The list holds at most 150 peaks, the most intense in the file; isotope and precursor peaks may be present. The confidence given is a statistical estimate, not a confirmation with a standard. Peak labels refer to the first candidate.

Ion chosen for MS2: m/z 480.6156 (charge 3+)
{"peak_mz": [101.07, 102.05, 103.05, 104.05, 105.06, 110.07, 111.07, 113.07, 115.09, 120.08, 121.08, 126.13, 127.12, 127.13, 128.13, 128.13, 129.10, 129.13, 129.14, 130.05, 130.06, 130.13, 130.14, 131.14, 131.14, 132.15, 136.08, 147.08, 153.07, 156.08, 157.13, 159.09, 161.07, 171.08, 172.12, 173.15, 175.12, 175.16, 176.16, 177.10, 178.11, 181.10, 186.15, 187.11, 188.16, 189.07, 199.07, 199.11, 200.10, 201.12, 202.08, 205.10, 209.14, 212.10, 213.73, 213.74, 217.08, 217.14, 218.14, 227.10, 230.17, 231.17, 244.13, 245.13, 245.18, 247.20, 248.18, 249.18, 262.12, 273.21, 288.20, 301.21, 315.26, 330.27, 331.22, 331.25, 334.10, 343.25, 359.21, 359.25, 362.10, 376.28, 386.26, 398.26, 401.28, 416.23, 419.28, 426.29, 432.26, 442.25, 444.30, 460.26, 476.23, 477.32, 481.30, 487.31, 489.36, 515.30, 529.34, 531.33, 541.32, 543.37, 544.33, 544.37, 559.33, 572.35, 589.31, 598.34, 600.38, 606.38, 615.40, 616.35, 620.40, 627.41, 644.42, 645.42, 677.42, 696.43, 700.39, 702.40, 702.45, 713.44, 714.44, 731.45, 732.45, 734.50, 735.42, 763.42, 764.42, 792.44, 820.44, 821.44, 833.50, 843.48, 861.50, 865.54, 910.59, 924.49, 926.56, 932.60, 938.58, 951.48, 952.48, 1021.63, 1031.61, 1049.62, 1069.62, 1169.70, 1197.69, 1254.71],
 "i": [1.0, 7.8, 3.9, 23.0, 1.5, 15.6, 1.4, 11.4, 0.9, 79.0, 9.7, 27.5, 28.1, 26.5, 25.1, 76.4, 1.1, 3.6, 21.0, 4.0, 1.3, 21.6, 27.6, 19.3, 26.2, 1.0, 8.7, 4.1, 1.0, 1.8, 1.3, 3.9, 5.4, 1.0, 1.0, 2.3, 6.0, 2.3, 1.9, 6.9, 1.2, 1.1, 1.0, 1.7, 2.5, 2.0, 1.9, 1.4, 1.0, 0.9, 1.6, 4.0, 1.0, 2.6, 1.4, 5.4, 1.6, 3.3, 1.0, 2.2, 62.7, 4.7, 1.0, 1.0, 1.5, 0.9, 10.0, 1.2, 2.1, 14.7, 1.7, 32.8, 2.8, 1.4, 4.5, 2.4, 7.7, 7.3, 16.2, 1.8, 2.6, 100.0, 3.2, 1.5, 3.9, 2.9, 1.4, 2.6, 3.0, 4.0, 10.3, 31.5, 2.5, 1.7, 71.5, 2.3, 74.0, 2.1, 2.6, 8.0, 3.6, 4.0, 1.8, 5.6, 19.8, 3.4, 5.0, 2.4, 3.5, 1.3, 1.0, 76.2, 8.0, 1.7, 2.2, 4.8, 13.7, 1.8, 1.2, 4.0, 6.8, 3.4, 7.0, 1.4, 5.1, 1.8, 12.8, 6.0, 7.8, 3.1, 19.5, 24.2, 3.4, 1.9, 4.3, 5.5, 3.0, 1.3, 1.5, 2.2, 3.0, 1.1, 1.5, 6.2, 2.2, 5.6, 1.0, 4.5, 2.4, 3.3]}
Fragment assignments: y1 (376.28) | y2 (489.36) | y2^2+ (245.18) | y3 (620.40) | y4 (677.42) | y8^2+ (541.32) | b1 (359.21) | b2 (460.26) | b3 (559.33) | b4 (616.35) | b5 (763.42) | b6 (820.44) | b7 (951.48) | y1-NH3 (359.25) | b2-H2O (442.25) | b4-H2O (598.34) | a1 (331.22) | a2 (432.26) | a3 (531.33) | a5 (735.42) | a6 (792.44) | internal-GM-CO (161.07) | internal-GF-CO (177.10) | internal-GM (189.07) | internal-TV (201.12) | internal-GF (205.10) | internal-ML-CO (217.14) | internal-ML (245.13) | internal-GFG (262.12) | Imm-E (102.05) | Imm-M (104.05) | Imm-F (120.08) | whole tag (230.17) | reporter ion (126.13) | reporter ion (127.12) | reporter ion (127.13) | reporter ion (128.13) | reporter ion (128.13) | reporter ion (129.13) | reporter ion (129.14) | reporter ion (130.13) | reporter ion (130.14) | reporter ion (131.14) | reporter ion (131.14) | Imm-M isotope (105.06) | Imm-F isotope (121.08) | reporter ion isotope (132.15) | internal-GF-CO isotope (178.11) | internal-ML-CO isotope (218.14) | whole tag isotope (231.17)
Sequences that fit: {"[TMT6plex]-ETVGFGMLK[TMT6plex]": "99%"}
Modified residues: a TMT 6/10/11-plex tag on the N-terminus and a TMT 6/10/11-plex tag on K9; Monoisotopic mass: 1438.8260 Da; Explained intensity: 67%; Bonds covered: 8 of 8; From protein: Ragulator complex protein LAMTOR2 (LAMTOR2, Q9Y2Q5); Location: 97-105; Taxon: Homo sapiens; Stretches of unproven order: none

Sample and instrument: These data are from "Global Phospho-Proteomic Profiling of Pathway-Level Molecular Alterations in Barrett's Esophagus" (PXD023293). Sample organism: Homo sapiens. Recorded for this sample: material: esophageal biopsy; multiplexed: Barrett's esophagus, paired adjacent normal and non-Barrett's control biopsies. Protease: trypsin. Spectra were acquired on Q Exactive HF-X. The peak lists were processed by MaxQuant, which moves fragments of known charge to their 1+ m/z.